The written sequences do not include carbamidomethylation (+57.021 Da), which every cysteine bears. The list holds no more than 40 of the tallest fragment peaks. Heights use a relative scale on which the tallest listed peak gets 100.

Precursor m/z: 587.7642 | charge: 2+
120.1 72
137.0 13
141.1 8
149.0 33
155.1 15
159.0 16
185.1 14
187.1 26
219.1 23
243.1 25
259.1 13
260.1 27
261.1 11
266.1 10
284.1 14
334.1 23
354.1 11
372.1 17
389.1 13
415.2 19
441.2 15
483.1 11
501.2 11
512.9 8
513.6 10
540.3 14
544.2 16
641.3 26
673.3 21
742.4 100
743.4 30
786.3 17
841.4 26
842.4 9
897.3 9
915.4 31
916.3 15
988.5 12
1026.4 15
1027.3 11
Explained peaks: y1 +K(+8.01) = 155.1, y2 +E = 284.1, y3 +M = 415.2, y4 +E = 544.2, y5 +E = 673.3, y6 +I = 786.3, y7 +E = 915.4, b2 +MQ = 260.1, b3 +E = 389.1, y1-H2O = 137.0, y2-H2O = 266.1, y8-NH3 = 1026.4, b2-NH3 = 243.1, b3-NH3 = 372.1, b6-H2O = 742.4, b6-H2O M+1 = 743.4, y7 M+1 = 916.3, y8-NH3 M+1 = 1027.3
Best candidate: MQEIEEMEK(+8.01) (0.99)
Molecular formula: C41[13C]6H79N9[15N]2O19S2
Precursor error: +0.1 ppm
Intensity explained: 51%
Cleavages seen: 7 of 8
Protein match: SRSF protein kinase 1 (SRPK1, Q96SB4)
Protein's organism: Homo sapiens
Precursor neutral mass: 1173.514 Da

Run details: Sample source (organism): Homo sapiens. Data were collected on Orbitrap Fusion. Fragment tolerance: 0.5 m/z.